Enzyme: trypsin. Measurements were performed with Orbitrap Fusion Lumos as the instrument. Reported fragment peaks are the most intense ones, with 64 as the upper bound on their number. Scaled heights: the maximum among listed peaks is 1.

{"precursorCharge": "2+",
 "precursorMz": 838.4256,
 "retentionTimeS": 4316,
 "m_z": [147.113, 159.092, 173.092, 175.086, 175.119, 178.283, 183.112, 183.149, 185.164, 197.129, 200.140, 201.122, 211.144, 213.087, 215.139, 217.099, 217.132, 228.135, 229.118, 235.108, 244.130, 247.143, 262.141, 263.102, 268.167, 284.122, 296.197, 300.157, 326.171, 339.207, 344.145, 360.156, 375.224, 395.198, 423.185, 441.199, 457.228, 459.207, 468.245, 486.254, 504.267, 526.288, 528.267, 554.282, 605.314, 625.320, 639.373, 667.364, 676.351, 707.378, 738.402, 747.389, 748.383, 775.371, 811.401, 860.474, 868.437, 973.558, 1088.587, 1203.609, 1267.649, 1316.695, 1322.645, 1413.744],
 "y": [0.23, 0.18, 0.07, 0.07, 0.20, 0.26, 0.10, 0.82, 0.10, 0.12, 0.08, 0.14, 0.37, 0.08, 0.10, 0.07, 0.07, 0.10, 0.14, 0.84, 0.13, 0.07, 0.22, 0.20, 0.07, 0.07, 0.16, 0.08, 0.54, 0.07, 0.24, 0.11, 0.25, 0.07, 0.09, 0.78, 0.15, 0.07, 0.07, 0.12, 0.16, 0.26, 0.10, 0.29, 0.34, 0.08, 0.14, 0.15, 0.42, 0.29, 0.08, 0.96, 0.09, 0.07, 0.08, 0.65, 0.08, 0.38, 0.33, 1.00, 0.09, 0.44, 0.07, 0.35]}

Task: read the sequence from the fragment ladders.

With a charge of 2+, the precursor at m/z 838.4256 amounts to 1674.837 Da as a neutral molecule.

y series (read from the C-terminus; start 19.018, water plus a proton):
y1 147.113: +128.095 = K
y2 262.141: +115.028 = D
y3 375.224: +113.083 = L/I
y4 504.267: +129.043 = E
y5 605.314: +101.047 = T
y6 676.351: +71.037 = A
y7 747.389: +71.038 = A
y8 860.474: +113.085 = L/I
y9 973.558: +113.084 = L/I
y10 1088.587: +115.029 = D
y11 1203.609: +115.022 = D
y12 1316.695: +113.086 = L/I
y13 1413.744: +97.049 = P
Last y -> MH+ (whole peptide): 262.10 = a gap, perhaps D + F, or M + M

The b ladder begins at 1.007 (a proton) and is read from the N-terminus:
b2 263.102: +262.095 = a gap, perhaps D + F, or M + M
b3 360.156: +97.054 = P

Combined: [262.095 Da]PLDDLLAATELDK. These steps give only the mass of each gap. Any L could be I.

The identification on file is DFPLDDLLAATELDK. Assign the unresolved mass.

DF weighs 262.095, for the gap of 262.095.
Total: 1674.835 Da calculated, 1674.837 Da from the precursor.

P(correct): 99%
Fragment annotation:
* 147.113 = y1
* 173.092 = int AT
* 183.149 = int PL-CO
* 201.122 = int LD-CO
* 211.144 = int PL
* 229.118 = int LD
* 235.108 = a2
* 244.130 = y2-H2O
* 262.141 = y2
* 263.102 = b2
* 326.171 = int PLD
* 344.145 = int LDD
* 360.156 = b3
* 375.224 = y3
* 441.199 = int PLDD
* 457.228 = int LDDL
* 459.207 = int TELD
* 486.254 = y4-H2O
* 504.267 = y4
* 554.282 = int PLDDL
* 605.314 = y5
* 667.364 = int PLDDLL
* 676.351 = y6
* 707.378 = y13^2
* 747.389 = y7
* 860.474 = y8
* 973.558 = y9
* 1088.587 = y10
* 1203.609 = y11
* 1316.695 = y12
* 1413.744 = y13